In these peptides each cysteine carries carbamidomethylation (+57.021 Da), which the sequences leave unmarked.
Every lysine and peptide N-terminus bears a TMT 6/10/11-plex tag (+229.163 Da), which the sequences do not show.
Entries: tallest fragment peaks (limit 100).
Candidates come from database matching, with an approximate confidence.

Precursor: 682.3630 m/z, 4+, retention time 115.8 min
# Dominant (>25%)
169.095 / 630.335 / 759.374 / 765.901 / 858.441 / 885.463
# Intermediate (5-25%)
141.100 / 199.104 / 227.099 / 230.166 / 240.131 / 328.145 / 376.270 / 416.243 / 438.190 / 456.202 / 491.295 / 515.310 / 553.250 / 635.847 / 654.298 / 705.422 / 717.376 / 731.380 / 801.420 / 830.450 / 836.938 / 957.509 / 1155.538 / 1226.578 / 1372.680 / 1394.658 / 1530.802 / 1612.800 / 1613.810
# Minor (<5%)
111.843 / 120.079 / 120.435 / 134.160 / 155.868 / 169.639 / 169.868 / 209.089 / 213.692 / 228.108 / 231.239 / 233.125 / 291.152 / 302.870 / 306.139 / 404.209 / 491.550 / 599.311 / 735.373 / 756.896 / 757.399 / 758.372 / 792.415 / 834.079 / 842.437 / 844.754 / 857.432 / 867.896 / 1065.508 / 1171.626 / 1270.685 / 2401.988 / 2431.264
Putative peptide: WVDEVVPAAPYVTTLETLDK and a sodium ion in place of a proton (+21.982 Da), position not fixed by the fragments
Match confidence: 90%
Not ruled out: none found
Observed mass: 2725.423 Da
Annotated peaks: y1 376.270 | y2 491.295 | y4 705.422 | y8 1171.626 | y9 1270.685 | y9(2+) 635.847 | y10(2+) 717.376 | y11 1530.802 | y11(2+) 765.901 | y12(2+) 801.420 | y13(2+) 836.938 | y14(2+) 885.463 | b1 416.243 | b2 515.310 | b3 630.335 | b4 759.374 | b5 858.441 | b6 957.509 | y11-H2O(2+) 756.896 | y12-H2O(2+) 792.415 | a4 731.380 | a5 830.450 | int PA-CO 141.100 | int PA 169.095 | int PAA 240.131 | int PAAPYV 599.311 | whole tag 230.166 | y11-H2O(2+) M+1 757.399

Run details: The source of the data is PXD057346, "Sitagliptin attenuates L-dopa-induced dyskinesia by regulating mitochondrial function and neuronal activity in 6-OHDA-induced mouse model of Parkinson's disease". Source species: Mus musculus. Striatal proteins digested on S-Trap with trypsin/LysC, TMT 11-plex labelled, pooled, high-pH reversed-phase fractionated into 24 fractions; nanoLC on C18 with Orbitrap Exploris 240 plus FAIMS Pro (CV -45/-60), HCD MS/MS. Recorded for this sample: run type: fraction series; material: striatum; mixed conditions: vehicle + L-dopa and sitagliptin + L-dopa; fraction: fraction 01. Cleaved with trypsin. Spectra were recorded on Orbitrap Exploris 240 using HCD fragmentation.